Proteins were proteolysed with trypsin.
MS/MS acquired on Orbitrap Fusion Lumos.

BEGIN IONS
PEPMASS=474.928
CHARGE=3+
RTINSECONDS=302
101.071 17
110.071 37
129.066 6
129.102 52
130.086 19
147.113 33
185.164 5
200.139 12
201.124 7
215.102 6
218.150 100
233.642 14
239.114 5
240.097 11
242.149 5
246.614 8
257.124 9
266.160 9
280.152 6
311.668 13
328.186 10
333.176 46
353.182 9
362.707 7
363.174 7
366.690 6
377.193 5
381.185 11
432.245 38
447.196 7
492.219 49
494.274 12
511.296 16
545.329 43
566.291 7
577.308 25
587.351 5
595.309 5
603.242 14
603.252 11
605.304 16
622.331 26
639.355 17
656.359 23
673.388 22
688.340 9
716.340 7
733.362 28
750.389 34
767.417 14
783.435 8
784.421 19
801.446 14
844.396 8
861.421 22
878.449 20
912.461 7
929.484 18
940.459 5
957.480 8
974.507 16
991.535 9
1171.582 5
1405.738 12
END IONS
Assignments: 147.113 y1 +K, 218.150 y2 +A, 333.176 y3 +D, 432.245 y4 +V, 545.329 y5 +L, 673.388 y6 +Q, 801.446 y7 +Q, 266.160 b2 +HK, 381.185 b3 +D, 494.274 b4 +L, 622.331 b5 +Q, 311.668 b5^2, 750.389 b6 +Q, 878.449 b7 +Q, 991.535 b8 +L, 129.102 y1-H2O, 130.086 y1-NH3, 200.139 y2-H2O, 201.124 y2-NH3, 656.359 y6-NH3, 783.435 y7-H2O, 784.421 y7-NH3, 363.174 b3-H2O, 605.304 b5-NH3, 733.362 b6-NH3, 366.690 b6-H2O^2, 861.421 b7-NH3, 974.507 b8-NH3, 215.102 VD internal, 242.149 LQ internal, 257.124 QQ internal, 328.186 LVD internal, 101.071 immonium Q, 110.071 immonium H
Best hit: HKDLQQQLVDAK
Match probability: 0.99
Mods: none
Molecular formula: C61H103N19O20
Theoretical neutral mass: 1421.7627 Da
Matched intensity: 70%
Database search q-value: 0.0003
Measured neutral mass: 1421.762 Da